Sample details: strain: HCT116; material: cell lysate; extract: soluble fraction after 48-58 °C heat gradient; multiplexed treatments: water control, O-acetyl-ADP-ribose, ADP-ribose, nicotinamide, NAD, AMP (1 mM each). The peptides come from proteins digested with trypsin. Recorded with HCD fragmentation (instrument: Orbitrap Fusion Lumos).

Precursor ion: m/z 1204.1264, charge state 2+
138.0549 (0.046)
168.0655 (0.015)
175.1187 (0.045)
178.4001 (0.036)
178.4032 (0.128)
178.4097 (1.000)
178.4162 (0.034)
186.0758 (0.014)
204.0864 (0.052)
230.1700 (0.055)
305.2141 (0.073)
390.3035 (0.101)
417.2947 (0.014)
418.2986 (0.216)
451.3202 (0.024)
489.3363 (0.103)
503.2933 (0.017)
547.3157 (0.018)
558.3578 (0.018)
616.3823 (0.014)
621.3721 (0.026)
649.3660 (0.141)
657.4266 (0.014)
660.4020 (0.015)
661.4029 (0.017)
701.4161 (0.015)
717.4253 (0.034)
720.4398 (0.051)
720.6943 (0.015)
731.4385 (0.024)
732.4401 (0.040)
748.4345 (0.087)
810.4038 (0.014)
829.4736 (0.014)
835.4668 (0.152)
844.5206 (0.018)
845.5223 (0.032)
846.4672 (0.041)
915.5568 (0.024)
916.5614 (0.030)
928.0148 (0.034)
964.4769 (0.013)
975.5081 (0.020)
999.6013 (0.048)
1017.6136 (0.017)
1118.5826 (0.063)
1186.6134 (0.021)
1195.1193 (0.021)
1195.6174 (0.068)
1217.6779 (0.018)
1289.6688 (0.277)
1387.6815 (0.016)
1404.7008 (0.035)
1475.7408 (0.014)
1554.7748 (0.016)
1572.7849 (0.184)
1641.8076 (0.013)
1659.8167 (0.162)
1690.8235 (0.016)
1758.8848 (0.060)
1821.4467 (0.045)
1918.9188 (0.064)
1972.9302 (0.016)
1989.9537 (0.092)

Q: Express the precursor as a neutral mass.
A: In daltons, 2406.238, from (m/z − 1.00728) × 2.

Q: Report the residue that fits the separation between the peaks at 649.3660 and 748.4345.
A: The step is 99.0685; valine (V) has residue mass 99.0684 and matches it.

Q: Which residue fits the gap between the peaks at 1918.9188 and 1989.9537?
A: It works out to 71.0349, which fits alanine (A) (residue mass 71.0371).

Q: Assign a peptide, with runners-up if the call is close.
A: (tmtpro)-IAC(cam)VSPADSNLEETLNTLR (0.99)

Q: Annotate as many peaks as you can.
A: y1 at 175.1187, cleaved tag at 305.2141, a1 at 390.3035, b1 at 418.2986, b2 at 489.3363, y4 at 503.2933, y5 at 616.3823, a3 at 621.3721, b3 at 649.3660, y6 at 717.4253, a4 at 720.4398, b4 at 748.4345, b5 at 835.4668, y7 at 846.4672, y8 at 975.5081, b8 at 1118.5826, parent-H2O++ at 1195.1193, parent-NH3++ at 1195.6174, y11 at 1289.6688, y12-NH3 at 1387.6815, y12 at 1404.7008, y13 at 1475.7408, y14-H2O at 1554.7748, y14 at 1572.7849, y15-H2O at 1641.8076, y15 at 1659.8167, b13 at 1690.8235, y16 at 1758.8848, y17 at 1918.9188, y18-NH3 at 1972.9302, y18 at 1989.9537

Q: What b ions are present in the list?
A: b1, b2, b3, b4, b5, b8 and b13.

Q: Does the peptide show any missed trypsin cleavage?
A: None were missed.

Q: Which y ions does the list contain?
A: y1, y4, y5, y6, y7, y8, y11, y12, y13, y14, y15, y16, y17 and y18.

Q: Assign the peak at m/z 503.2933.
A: Ion: y4. m/z: 503.2933. Corresponds to the last 4 residues (NTLR), charge 1+.